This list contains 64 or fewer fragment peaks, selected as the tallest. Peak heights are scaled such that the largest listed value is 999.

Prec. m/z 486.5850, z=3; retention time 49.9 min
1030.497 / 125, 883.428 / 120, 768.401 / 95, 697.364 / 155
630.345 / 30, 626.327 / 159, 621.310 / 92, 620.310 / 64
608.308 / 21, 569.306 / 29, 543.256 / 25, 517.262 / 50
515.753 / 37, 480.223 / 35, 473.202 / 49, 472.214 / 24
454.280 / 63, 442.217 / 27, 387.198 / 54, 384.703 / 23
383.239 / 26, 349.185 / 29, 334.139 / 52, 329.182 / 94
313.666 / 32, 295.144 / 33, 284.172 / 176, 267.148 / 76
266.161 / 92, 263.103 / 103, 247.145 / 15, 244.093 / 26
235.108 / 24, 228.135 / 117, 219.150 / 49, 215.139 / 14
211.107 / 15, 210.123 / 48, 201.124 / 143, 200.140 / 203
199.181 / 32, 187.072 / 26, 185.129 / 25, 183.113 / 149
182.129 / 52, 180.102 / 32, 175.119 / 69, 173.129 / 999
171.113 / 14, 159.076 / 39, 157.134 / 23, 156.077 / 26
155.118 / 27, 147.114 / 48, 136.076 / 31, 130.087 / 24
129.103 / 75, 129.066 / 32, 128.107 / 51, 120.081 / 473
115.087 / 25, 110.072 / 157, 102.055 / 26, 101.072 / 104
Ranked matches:
- SIQVFDAAGDAVHK 0.99
Modifications: none; Theoretical neutral mass: 1456.7310 Da; Matched intensity: 83%; Cleavages seen: 12 of 13; Taxon: Paracoccus denitrificans; Observed mass: 1456.733 Da; Order taken from the database: S1-I2
Fragment matches: 101.072 imm. Q | 110.072 imm. H | 120.081 imm. F | 129.066 internal-AG | 129.103 y1-H2O | 130.087 y1-NH3 | 147.114 y1 | 159.076 internal-DA-CO | 171.113 internal-AV | 173.129 a2 | 183.113 b2-H2O | 187.072 internal-DA | 200.140 internal-QV-CO | 201.124 b2 | 219.150 internal-VF-CO | 228.135 internal-QV | 235.108 internal-FD-CO | 244.093 internal-AGD | 247.145 internal-VF | 263.103 internal-FD | 266.161 y2-H2O | 267.148 y2-NH3 | 284.172 y2 | 313.666 y6(2+) | 329.182 b3 | 334.139 internal-FDA | 349.185 y7(2+) | 383.239 y3 | 384.703 y8(2+) | 442.217 y9(2+) | 454.280 y4 | 515.753 y10(2+) | 569.306 y5 | 620.310 y12-H2O(2+) | 626.327 y6 | 697.364 y7 | 768.401 y8 | 883.428 y9 | 1030.497 y10

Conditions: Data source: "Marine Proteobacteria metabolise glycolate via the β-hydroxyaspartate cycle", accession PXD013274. Source organism: Paracoccus denitrificans PD1222. Experimental condition: strain: PD1222; material: cells; time: mid-exponential phase; extract: SDS lysate, tryptic peptides (SP3). Proteolytic enzyme: trypsin. Measurements were performed with Q Exactive as the instrument.